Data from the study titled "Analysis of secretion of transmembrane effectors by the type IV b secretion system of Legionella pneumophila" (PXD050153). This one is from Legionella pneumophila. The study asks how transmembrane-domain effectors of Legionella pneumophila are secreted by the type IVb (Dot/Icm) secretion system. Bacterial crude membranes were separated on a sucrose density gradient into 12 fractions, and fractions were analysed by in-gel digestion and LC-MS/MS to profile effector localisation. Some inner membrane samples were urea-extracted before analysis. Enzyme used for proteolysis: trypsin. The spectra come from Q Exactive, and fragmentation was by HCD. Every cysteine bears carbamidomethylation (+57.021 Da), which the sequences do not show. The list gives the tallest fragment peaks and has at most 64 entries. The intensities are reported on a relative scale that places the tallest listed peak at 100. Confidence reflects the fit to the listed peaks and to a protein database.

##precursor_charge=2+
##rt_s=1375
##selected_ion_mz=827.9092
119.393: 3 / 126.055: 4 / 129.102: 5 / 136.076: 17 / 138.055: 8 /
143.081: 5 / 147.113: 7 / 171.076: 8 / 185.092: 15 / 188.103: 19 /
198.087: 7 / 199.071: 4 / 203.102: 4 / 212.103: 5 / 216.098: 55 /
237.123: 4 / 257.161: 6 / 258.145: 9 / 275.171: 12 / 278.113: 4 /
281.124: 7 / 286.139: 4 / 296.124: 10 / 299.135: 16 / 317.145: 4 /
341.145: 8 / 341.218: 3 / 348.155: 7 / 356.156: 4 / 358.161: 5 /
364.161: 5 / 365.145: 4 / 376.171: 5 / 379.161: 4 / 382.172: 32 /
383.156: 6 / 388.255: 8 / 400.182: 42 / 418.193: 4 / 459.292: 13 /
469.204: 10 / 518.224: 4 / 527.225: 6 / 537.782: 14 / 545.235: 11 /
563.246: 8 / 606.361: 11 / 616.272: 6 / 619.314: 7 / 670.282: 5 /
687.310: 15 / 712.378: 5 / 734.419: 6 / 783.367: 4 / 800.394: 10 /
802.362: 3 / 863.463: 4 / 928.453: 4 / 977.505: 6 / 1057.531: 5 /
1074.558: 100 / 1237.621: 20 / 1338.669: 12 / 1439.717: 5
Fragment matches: y1 at 147.11, y2 at 275.17, y3 at 388.26, y4 at 459.29, y5 at 606.36, y6 at 734.42, y7 at 863.46, y8 at 977.51, y9 at 1074.56, y9^2+ at 537.78, y10 at 1237.62, y10^2+ at 619.31, y11 at 1338.67, y12 at 1439.72, b2 at 216.10, b3 at 317.15, b4 at 418.19, y1-H2O at 129.10, y2-H2O at 257.16, y2-NH3 at 258.15, y9-NH3 at 1057.53, b2-H2O at 198.09, b2-NH3 at 199.07, b3-H2O at 299.14, b4-H2O at 400.18, b5-H2O at 563.25, a2 at 188.10, internal-TT-H2O at 185.09, internal-TT at 203.10, internal-PN at 212.10, internal-PNE at 341.15, internal-PNEQ at 469.20, internal-PNEQF at 616.27, internal-PNEQFA at 687.31, imm(Y) at 136.08
Possible identities:
#1 NTTTYPNEQFAIQK, probability 0.99
Modified residues: none | Theoretical neutral mass: 1653.7999 Da | Mass error: +2.4 ppm | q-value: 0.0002 | Precursor neutral mass: 1653.804 Da